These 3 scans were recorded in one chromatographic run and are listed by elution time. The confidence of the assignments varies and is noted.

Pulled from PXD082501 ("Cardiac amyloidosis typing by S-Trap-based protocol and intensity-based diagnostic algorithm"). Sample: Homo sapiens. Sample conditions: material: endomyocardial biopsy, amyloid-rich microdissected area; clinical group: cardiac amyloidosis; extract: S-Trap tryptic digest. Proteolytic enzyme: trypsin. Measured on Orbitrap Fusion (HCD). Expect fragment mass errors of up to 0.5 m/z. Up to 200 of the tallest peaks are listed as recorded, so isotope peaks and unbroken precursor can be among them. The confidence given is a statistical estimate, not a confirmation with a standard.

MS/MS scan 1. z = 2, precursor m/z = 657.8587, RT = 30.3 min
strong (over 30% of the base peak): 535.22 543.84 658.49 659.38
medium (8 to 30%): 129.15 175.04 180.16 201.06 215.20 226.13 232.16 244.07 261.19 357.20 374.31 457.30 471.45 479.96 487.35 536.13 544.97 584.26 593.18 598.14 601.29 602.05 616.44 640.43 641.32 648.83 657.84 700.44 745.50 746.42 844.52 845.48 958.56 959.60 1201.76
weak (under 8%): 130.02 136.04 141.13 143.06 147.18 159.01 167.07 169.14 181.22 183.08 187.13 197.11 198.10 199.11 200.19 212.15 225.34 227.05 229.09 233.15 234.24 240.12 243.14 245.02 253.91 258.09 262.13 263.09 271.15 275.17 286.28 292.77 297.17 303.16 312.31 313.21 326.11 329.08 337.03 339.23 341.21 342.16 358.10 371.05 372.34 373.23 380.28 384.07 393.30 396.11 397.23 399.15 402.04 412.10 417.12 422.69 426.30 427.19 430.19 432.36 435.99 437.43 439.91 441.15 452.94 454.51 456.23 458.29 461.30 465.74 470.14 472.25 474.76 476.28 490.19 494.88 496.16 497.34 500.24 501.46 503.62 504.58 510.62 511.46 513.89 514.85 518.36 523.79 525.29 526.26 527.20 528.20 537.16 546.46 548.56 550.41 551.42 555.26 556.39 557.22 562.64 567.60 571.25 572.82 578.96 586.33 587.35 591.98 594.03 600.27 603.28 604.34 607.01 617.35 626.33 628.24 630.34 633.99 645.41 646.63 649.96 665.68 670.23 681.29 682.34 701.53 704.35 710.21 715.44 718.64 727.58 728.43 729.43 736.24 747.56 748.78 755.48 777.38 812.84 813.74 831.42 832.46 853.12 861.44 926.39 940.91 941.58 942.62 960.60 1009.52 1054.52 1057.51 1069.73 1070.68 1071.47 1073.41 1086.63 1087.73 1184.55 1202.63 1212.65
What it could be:
- IDQNVEELK(+14.02)GR - fairly confident, 90%
PTMs: methylation on K9 | Intensity explained: 19% | Bonds covered: 9 of 10 | From protein: Apolipoprotein A-IV (APOA4, P06727) | Order taken from the database: G10-R11
Annotation: 201.06 -> a2, 229.09 -> b2, 232.16 -> y2, 339.23 -> b3-H2O, 357.20 -> b3, 374.31 -> y3, 487.35 -> y4, 543.84 -> y9^2, 601.29 -> y10^2, 616.44 -> y5, 617.35 -> y5 M+1, 648.83 -> precursor-H2O^2, 745.50 -> y6, 746.42 -> y6 M+1, 844.52 -> y7, 845.48 -> y7 M+1, 958.56 -> y8, 959.60 -> y8 M+1, 1086.63 -> y9

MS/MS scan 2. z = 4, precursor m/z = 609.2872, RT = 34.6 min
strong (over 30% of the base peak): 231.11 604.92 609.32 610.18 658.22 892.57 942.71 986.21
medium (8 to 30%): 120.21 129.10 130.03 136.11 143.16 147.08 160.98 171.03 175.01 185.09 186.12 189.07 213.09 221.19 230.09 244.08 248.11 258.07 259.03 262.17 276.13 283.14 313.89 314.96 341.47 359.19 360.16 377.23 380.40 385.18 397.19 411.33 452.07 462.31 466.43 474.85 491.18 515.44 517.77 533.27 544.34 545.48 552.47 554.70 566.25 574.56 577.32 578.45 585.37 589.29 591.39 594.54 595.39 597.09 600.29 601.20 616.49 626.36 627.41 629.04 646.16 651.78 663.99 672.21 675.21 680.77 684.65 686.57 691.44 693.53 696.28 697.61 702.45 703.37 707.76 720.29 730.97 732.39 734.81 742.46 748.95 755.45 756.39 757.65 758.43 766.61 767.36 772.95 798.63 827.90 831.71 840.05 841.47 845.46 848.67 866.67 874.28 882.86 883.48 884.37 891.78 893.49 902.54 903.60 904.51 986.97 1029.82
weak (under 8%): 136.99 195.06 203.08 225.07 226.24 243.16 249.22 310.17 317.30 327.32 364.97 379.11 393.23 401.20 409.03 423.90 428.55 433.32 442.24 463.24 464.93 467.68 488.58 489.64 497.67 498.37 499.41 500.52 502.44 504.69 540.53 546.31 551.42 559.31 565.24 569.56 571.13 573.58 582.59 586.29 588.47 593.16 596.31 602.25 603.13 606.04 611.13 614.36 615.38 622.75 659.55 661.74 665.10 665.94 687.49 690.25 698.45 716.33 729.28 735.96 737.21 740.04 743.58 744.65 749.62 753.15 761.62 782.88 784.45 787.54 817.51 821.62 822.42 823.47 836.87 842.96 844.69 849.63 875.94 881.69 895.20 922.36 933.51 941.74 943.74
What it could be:
- QFTSSTSYNRGDSTFESK(+14.02)SYK - fairly confident, 85%
PTMs: methylation on K18 | Intensity explained: 18% | Bonds covered: 13 of 20 | From protein: Fibrinogen alpha chain (FGA, P02671) | Order taken from the database: Q1-F2, Y8-S13, S17-K18
Annotation: 120.21 -> Imm-F, 129.10 -> y1-H2O, 136.11 -> Imm-Y, 147.08 -> y1, 248.11 -> a2, 276.13 -> b2, 310.17 -> y2, 377.23 -> b3, 397.19 -> y3, 604.92 -> precursor-H2O^4, 626.36 -> y5, 627.41 -> y5 M+1, 716.33 -> b13^2, 755.45 -> y6, 756.39 -> y6 M+1, 848.67 -> y14^2, 891.78 -> y15^2, 902.54 -> y7, 903.60 -> y7 M+1, 942.71 -> y16^2, 986.21 -> y17^2, 1029.82 -> y18^2

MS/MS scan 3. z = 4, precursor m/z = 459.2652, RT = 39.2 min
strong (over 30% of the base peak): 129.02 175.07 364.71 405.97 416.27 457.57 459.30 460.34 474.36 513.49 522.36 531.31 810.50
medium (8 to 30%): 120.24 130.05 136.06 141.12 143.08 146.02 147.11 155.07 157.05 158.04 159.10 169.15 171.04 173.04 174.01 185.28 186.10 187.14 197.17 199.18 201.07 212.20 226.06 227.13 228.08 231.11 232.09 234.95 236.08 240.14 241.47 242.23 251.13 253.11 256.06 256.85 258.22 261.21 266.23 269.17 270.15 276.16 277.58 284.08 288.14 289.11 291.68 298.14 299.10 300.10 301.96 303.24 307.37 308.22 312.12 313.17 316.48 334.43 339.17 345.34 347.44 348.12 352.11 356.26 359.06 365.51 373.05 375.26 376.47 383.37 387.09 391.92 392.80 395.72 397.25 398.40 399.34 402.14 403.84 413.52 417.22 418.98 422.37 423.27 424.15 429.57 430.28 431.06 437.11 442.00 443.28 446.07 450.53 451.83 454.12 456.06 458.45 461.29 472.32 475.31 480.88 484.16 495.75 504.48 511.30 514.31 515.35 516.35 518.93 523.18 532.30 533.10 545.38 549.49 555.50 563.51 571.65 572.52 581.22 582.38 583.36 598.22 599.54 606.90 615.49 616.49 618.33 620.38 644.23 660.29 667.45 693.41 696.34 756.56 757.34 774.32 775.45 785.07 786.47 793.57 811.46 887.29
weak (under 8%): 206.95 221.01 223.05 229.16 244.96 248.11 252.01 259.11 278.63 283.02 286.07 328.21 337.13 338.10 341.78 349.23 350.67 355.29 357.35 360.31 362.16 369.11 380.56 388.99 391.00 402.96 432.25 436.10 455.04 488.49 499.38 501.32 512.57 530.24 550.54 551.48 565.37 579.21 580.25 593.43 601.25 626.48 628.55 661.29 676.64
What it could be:
- RK(+14.02)VLAIDHLNEDQLR - leaning, 80%
- R(+14.02)KVLAIDHLNEDQLR - doubtful, 10%
Too few site-determining ions to place the modification firmly.
From protein: Troponin T, cardiac muscle (TNNT2, P45379)
Annotation for the leading candidate: 129.02 -> a1, 175.07 -> y1, 288.14 -> y2, 316.48 -> b8^3, 405.97 -> b7^2, 416.27 -> y3, 417.22 -> y3 M+1, 474.36 -> b8^2, 511.30 -> b4, 531.31 -> y4, 532.30 -> y4 M+1, 582.38 -> b5, 660.29 -> y5, 661.29 -> y5 M+1, 774.32 -> y6, 775.45 -> y6 M+1, 810.50 -> b7, 811.46 -> b7 M+1